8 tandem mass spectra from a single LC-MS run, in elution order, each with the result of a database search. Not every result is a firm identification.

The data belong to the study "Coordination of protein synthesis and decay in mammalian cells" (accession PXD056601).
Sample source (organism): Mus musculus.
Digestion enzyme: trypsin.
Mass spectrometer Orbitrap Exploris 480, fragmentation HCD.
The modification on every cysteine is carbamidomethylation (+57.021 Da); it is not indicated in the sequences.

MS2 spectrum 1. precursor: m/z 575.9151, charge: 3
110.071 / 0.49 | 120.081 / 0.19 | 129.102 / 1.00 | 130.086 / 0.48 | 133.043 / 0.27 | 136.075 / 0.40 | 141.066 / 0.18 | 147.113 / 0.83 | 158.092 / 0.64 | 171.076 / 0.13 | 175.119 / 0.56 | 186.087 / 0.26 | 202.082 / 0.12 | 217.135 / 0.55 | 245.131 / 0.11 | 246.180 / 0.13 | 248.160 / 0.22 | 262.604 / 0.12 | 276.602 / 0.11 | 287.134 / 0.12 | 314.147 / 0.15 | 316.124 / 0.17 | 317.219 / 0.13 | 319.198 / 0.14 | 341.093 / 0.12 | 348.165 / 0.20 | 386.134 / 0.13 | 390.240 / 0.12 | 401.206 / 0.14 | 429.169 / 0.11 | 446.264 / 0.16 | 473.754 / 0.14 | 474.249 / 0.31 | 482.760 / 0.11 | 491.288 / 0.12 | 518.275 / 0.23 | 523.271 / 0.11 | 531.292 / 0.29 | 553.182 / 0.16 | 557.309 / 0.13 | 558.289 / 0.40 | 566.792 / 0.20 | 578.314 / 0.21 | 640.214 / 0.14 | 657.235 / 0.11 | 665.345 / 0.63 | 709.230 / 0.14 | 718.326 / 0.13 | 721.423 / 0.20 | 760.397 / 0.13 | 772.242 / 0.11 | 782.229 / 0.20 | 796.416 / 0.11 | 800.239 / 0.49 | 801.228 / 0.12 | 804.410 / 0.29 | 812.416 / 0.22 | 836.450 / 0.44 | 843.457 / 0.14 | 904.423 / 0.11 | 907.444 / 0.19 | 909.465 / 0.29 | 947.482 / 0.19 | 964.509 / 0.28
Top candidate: QSCGHSCPFSSTAATK (very high)
Modified residues: only the fixed ones
Formula: C69H108N22O26S2
Explained intensity: 39%
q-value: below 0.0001
Source protein: MMS19 nucleotide excision repair protein homolog (Mms19, Q9D071)
Residues: 745-760
Ions assigned:
- 110.071: H immonium
- 120.081: F immonium
- 129.102: y1-H2O
- 130.086: y1-NH3
- 133.043: C(cam) immonium
- 147.113: y1
- 248.160: y2
- 276.602: b5-H2O++
- 319.198: y3
- 553.182: b5-NH3
- 578.314: y6
- 640.214: b6-NH3
- 657.235: b6
- 665.345: y7
- 800.239: b7-NH3
- 812.416: y8
- 909.465: y9
Probably mixed in: NAQDFKEAVK/2 at m/z 575.30, with b2 186.087, y2 246.180, b3 314.147, y3 317.219, b4 429.169, y6 721.423, y7 836.450, y8 964.509

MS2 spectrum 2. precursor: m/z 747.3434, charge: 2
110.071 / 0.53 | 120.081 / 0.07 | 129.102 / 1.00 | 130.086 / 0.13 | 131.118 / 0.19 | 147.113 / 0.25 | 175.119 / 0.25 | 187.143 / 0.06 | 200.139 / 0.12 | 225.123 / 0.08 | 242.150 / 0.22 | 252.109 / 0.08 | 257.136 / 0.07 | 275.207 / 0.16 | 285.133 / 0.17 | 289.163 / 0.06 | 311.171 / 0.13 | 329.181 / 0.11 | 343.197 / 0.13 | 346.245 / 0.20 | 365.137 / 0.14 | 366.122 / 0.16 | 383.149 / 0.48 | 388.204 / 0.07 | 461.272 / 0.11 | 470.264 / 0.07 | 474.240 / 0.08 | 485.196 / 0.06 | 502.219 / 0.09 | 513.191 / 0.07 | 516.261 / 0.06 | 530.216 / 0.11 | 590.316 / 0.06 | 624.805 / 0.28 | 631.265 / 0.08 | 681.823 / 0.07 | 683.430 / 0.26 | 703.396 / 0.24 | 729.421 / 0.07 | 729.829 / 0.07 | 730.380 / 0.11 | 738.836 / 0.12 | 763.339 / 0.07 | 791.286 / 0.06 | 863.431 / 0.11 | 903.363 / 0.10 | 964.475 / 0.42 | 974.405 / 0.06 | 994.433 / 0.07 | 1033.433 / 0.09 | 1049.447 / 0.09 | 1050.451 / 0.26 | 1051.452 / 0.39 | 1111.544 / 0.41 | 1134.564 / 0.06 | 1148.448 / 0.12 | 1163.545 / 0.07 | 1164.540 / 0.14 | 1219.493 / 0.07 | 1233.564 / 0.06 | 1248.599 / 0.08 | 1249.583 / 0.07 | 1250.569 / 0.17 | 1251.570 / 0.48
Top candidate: MNHFTCLEDAKK (very high)
Modified residues: only the fixed ones
Formula: C63H100N18O20S2
Explained intensity: 59%
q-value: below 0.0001
Source protein: Protein mono-ADP-ribosyltransferase PARP3 (Parp3, Q3ULW8)
Residues: 109-120
Ions assigned:
- 110.071: H immonium
- 120.081: F immonium
- 129.102: y1-H2O
- 130.086: y1-NH3
- 147.113: y1
- 200.139: int AK
- 252.109: int NH
- 275.207: y2
- 285.133: int HF
- 343.197: y6-H2O++
- 346.245: y3
- 365.137: b3-H2O
- 366.122: b3-NH3
- 383.149: b3
- 461.272: y4
- 502.219: a4
- 513.191: b4-NH3
- 530.216: b4
- 590.316: y5
- 624.805: y10++
- 631.265: b5
- 681.823: y11++
- 703.396: y6
- 738.836: prec-NH3++
- 863.431: y7
- 964.475: y8
- 1111.544: y9
- 1148.448: b9
- 1219.493: b10
- 1248.599: y10

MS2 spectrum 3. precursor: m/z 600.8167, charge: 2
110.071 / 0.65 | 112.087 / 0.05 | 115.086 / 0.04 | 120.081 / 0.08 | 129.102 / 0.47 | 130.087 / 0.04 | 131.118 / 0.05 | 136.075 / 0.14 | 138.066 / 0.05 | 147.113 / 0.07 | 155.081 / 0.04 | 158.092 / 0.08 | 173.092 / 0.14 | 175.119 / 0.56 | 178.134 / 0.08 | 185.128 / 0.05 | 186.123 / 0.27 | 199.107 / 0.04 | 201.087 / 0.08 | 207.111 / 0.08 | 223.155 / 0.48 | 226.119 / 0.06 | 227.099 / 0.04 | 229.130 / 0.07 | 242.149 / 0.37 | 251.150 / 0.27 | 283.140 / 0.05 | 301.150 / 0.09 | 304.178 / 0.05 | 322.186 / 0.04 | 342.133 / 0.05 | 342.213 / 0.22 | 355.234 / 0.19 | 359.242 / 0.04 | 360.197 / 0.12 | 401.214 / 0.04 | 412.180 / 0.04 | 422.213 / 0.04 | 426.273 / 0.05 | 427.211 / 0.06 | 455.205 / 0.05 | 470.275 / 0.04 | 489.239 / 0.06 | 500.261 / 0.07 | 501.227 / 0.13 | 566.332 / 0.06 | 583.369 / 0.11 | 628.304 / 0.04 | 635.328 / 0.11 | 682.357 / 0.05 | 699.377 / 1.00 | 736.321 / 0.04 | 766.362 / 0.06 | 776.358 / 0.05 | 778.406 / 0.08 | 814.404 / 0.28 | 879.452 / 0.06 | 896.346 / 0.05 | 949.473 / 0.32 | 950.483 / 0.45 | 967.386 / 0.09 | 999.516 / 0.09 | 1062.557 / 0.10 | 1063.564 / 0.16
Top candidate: HLALMPHPER (very high)
Modified residues: none
Formula: C53H85N17O13S
Explained intensity: 34%
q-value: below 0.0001
Source protein: Phosphoribosylformylglycinamidine synthase (Pfas, Q5SUR0)
Residues: 1290-1299
Ions assigned:
- 110.071: H immonium
- 112.087: R-NH3 immonium
- 158.092: y1-NH3
- 175.119: y1
- 223.155: a2
- 251.150: b2
- 304.178: b3-H2O
- 322.186: b3
- 401.214: y3
- 635.328: y5
- 766.362: y6
- 879.452: y7
- 950.483: y8
- 1063.564: y9

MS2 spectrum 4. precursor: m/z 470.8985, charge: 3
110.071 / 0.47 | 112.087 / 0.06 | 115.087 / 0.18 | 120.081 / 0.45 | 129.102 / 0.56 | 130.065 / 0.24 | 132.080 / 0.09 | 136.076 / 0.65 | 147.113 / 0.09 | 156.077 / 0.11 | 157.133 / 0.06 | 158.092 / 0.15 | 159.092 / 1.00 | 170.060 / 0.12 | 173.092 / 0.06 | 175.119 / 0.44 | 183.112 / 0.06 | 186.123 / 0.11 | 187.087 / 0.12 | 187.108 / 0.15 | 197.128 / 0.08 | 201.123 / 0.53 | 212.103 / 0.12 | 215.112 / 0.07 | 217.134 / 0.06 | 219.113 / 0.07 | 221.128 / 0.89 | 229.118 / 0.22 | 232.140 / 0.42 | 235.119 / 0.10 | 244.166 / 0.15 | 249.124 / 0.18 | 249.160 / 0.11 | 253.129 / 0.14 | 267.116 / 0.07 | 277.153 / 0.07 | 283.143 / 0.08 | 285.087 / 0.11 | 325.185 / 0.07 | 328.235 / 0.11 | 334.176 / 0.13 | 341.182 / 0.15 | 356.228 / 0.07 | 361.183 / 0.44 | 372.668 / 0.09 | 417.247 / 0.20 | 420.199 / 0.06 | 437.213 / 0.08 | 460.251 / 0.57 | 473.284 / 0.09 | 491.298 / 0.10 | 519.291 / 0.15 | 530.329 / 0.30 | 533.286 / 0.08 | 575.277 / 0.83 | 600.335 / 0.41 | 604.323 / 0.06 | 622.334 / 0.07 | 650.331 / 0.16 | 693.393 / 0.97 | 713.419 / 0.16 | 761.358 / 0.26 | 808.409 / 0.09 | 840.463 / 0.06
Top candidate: GKGIYMWDVEGR (very high)
Modified residues: none
Formula: C63H95N17O18S
Explained intensity: 41%
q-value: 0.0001
Source protein: Ornithine aminotransferase, mitochondrial (Oat, P29758)
Residues: 65-76
Ions assigned:
- 112.087: R-NH3 immonium
- 136.076: Y immonium
- 158.092: y1-NH3
- 159.092: W immonium
- 175.119: y1
- 186.123: b2
- 215.112: y2-NH3
- 232.140: y2
- 328.235: a4
- 334.176: int GIY
- 356.228: b4
- 361.183: y3
- 372.668: y6-NH3++
- 460.251: y4
- 491.298: a5
- 519.291: b5
- 575.277: y5
- 622.334: a6
- 650.331: b6
- 761.358: y6
Probably mixed in: TFYIIER/2 at m/z 471.26, with b2 249.124, y3 417.247, y4 530.329, y5 693.393, y6 840.463

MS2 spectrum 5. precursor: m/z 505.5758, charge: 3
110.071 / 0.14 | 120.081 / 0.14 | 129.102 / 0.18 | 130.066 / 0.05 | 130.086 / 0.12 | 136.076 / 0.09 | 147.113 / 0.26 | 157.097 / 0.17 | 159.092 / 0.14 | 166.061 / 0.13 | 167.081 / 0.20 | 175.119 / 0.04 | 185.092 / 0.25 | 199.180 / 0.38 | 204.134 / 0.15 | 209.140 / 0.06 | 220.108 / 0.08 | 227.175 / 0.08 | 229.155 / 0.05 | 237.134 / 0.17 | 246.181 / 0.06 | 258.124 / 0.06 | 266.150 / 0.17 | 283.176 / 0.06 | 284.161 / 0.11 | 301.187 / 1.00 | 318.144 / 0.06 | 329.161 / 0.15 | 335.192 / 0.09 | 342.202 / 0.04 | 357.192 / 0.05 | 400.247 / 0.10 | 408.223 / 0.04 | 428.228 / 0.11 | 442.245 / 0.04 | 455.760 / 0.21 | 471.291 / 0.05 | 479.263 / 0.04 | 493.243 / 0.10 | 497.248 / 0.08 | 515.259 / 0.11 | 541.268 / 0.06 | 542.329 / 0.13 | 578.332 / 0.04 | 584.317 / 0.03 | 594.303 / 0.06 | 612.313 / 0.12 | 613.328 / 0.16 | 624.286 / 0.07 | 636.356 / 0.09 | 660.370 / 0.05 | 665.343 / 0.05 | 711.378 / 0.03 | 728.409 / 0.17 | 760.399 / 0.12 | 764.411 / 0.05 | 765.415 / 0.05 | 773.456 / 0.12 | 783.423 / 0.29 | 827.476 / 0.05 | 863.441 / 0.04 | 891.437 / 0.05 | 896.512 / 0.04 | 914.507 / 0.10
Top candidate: ILRDDFMMGASMK (very high)
Modified residues: none
Formula: C64H107N17O19S3
Explained intensity: 22%
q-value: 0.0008
Source protein: RRP15-like protein (Rrp15, Q9CYX7)
Residues: 247-259
Ions assigned:
- 120.081: F immonium
- 129.102: y1-H2O
- 130.086: y1-NH3
- 147.113: y1
- 199.180: a2
- 227.175: b2
- 493.243: y5
- 613.328: b5
- 624.286: y6
- 760.399: b6
- 863.441: a7
- 891.437: b7
Probably mixed in: VHLDLWVK/2 at m/z 505.30, with b2 237.134, y2 246.181, b5 578.332, y5 660.370, b6 764.411, y6 773.456

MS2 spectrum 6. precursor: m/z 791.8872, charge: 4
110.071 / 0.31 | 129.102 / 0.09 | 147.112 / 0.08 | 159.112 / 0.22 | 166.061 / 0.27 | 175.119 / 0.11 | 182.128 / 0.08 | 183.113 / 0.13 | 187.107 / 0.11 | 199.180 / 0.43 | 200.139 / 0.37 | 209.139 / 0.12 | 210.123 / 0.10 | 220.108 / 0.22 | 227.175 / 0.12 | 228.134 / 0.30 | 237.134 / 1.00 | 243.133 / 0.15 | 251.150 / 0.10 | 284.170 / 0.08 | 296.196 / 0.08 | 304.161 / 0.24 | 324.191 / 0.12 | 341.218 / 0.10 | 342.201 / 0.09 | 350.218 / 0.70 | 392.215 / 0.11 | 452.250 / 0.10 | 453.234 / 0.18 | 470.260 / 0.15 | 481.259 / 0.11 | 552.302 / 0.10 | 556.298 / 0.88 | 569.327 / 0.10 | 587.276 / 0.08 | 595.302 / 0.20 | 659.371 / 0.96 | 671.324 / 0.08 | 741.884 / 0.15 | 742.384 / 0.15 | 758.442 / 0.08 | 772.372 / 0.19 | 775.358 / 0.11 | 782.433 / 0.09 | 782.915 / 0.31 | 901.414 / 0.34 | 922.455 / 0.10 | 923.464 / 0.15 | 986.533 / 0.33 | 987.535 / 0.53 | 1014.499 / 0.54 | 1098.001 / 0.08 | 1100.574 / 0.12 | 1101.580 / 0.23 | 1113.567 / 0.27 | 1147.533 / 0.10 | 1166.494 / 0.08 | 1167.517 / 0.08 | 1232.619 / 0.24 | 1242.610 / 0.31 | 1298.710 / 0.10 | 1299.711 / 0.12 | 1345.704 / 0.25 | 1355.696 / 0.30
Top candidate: LISVETDIVVDHYKEEKFEDTSPADER (high)
Modified residues: none
Formula: C138H214N34O51
Explained intensity: 12%
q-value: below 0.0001
Source protein: Heat shock protein 75 kDa, mitochondrial (Trap1, Q9CQN1)
Residues: 549-575
Ions assigned:
- 110.071: H immonium
- 175.119: y1
- 199.180: a2
- 227.175: b2
- 296.196: b3-H2O
- 304.161: y2
- 587.276: y5
- 775.358: y7
- 1098.001: y18++
- 1147.533: y19++
- 1166.494: y10
Probably mixed in: QVIEVLETDPHFR/2 at m/z 791.91, with b2 228.134, b3 341.218, b4 470.260, y4 556.298, b5 569.327, y5 671.324, y6 772.372, y7 901.414, y8 1014.499, y9 1113.567, y10 1242.610, y11 1355.696

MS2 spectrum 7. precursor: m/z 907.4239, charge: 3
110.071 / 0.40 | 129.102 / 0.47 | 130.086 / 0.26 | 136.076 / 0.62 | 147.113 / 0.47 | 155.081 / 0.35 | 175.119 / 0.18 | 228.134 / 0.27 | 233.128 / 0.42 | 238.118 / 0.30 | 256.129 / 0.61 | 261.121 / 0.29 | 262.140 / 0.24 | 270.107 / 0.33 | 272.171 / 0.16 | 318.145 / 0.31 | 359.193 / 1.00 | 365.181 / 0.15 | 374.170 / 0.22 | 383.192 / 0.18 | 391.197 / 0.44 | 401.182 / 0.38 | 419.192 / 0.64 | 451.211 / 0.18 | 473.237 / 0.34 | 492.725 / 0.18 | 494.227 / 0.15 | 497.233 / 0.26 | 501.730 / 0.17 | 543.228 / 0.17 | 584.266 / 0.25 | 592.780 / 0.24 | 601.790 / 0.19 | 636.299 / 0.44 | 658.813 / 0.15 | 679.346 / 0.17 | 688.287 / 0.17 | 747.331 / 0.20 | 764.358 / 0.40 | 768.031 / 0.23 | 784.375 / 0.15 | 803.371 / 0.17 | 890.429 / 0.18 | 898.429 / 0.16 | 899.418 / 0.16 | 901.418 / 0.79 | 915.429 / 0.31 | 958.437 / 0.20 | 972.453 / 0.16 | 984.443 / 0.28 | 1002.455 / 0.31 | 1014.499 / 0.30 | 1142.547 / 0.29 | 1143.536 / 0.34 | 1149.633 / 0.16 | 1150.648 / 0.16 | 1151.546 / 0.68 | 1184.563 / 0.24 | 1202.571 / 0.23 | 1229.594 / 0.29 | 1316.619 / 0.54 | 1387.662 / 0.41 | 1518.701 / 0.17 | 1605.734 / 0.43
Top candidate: YPGTPGDLNSISMASSQLHQYNPDK (moderate); or PYGTPGDLNSISMASSQLHQYNPDK (very low)
The order of two neighbouring residues is in doubt.
Ions assigned (top candidate):
- 110.071: H immonium
- 129.102: y1-H2O
- 130.086: y1-NH3
- 136.076: Y immonium
- 147.113: y1
- 155.081: int PG
- 228.134: int LN
- 233.128: a2
- 238.118: int PGT-H2O
- 256.129: int PGT
- 261.121: b2
- 262.140: y2
- 270.107: int PGD
- 318.145: b3
- 359.193: y3
- 374.170: y6-NH3++
- 383.192: int PGDL
- 391.197: a4
- 401.182: b4-H2O
- 419.192: b4
- 451.211: y7++
- 473.237: y4
- 497.233: int PGDLN
- 543.228: int HQYN
- 584.266: int PGDLNS
- 636.299: y5
- 658.813: y11++
- 688.287: b7
- 747.331: y6-NH3
- 764.358: y6
- 803.371: y14++
- 901.418: y7
- 915.429: b9
- 984.443: b10-H2O
- 1002.455: b10
- 1014.499: y8
- 1151.546: y21++
- 1184.563: b12-H2O
- 1202.571: b12
- 1229.594: y10
- 1316.619: y11
- 1387.662: y12
- 1518.701: y13
- 1605.734: y14

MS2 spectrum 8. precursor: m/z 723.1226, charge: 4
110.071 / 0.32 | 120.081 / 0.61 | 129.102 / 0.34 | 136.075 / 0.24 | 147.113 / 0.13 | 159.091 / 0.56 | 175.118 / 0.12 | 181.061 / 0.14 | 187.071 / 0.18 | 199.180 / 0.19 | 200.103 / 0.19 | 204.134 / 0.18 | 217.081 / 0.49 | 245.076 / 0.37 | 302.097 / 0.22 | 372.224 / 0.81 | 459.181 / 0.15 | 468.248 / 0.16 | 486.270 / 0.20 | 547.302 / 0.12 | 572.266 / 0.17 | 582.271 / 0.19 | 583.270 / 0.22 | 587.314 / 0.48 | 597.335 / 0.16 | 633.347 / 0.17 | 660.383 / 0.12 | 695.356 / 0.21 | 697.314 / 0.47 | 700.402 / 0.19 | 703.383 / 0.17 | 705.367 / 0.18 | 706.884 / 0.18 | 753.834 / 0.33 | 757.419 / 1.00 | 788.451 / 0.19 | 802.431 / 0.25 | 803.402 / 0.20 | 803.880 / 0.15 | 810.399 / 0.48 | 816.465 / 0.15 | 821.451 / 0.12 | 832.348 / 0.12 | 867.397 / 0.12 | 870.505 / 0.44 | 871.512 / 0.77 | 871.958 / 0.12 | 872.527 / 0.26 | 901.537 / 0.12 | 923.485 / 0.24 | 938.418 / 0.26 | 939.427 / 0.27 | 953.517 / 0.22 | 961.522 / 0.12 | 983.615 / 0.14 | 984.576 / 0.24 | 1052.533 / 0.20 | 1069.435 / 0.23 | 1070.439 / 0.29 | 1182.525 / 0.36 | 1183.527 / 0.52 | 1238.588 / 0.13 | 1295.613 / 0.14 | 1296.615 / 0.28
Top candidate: THLLSAAQGHMDEDVQAALLQIIQMR (high)
Modified residues: none
Formula: C123H205N37O39S2
Explained intensity: 9%
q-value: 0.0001
Source protein: Uveal autoantigen with coiled-coil domains and ankyrin repeats (Uaca, Q8CGB3)
Residues: 1381-1406
Ions assigned:
- 110.071: H immonium
- 175.118: y1
- 547.302: y4
- 660.383: y5
- 753.834: b14++
- 788.451: y6
- 867.397: b16++
- 871.958: y15++
- 901.537: y7
Probably mixed in: DEGWLAEHMLILGITNPAGK/3 at m/z 722.37, with y1 147.113, y2 204.134, b2 245.076, b3 302.097, y4 372.224, y6 587.314, y7 700.402, y8 757.419, y9 870.505, b9 1069.435, b10 1182.525, b11 1295.613